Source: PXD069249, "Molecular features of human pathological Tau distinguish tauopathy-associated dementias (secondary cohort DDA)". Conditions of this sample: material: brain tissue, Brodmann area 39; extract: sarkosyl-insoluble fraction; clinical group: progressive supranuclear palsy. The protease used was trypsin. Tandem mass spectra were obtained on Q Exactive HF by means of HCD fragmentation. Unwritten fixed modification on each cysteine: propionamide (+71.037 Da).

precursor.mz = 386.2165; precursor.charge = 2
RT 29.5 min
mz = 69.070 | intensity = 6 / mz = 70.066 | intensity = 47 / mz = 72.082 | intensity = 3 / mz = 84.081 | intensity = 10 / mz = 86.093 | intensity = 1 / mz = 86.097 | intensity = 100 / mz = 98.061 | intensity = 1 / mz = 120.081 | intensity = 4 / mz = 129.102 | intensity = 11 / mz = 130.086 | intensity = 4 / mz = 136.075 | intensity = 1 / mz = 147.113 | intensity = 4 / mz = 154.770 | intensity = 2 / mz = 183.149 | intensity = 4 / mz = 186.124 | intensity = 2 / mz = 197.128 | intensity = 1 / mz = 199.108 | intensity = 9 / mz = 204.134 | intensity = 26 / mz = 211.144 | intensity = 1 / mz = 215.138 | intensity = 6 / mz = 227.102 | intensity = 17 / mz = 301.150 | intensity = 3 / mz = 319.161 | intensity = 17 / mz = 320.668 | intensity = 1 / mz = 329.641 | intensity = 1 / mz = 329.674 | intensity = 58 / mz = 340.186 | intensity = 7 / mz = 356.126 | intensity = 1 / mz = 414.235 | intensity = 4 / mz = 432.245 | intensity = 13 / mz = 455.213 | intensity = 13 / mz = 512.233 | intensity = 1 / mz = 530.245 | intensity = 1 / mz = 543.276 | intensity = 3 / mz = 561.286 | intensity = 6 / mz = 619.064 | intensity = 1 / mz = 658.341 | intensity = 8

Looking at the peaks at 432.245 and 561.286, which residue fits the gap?
It works out to 129.041, which fits glutamine (Q) with deamidation (residue mass 129.043).

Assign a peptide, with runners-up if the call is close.
IPQ(+0.98)IGDK (strong)

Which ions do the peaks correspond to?
m/z 70.066: P immonium
m/z 84.081: K-17 immonium
m/z 86.097: L/I immonium
m/z 129.102: y1-18
m/z 130.086: y1-17
m/z 147.113: y1
m/z 183.149: a2
m/z 199.108: internal-PQ(+0.98)-28
m/z 211.144: b2
m/z 227.102: internal-PQ(+0.98)
m/z 301.150: y3-18
m/z 319.161: y3
m/z 320.668: y6-18^2+
m/z 329.674: y6^2+
m/z 340.186: b3
m/z 414.235: y4-18
m/z 432.245: y4
m/z 512.233: internal-PQ(+0.98)IGD
m/z 543.276: y5-18
m/z 561.286: y5
m/z 658.341: y6

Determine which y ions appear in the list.
y1, y3, y4, y5 and y6.

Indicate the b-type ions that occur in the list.
b2 and b3.

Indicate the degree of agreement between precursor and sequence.
By calculation the m/z is 386.2160, which means an error of +1.3 ppm.

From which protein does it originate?
DNA-directed RNA polymerase II subunit RPB2 (POLR2B, P30876), residues 928 to 934.